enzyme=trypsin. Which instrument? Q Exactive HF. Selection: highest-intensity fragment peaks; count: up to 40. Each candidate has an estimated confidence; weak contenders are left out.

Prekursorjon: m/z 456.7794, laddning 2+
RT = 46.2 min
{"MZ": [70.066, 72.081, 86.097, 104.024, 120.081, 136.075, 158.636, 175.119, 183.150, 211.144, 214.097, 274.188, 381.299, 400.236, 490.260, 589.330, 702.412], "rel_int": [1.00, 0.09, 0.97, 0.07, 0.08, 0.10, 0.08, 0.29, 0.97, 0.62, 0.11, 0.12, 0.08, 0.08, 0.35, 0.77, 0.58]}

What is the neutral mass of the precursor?
The calculation (m/z − 1.00728) × 2 returns 911.544 Da.

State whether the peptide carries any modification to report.
None to report.

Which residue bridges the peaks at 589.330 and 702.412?
The two peaks differ by 113.082; this matches leucine or isoleucine (L/I), residue mass 113.084.

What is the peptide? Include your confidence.
LPLVSEVR, probability 0.99

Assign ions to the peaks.
175.119,y1+
274.188,y2+
490.260,y4+
589.330,y5+
702.412,y6+
400.236,y7++
211.144,b2+
183.150,a2+
70.066,P immonium
72.081,V immonium
86.097,L/I immonium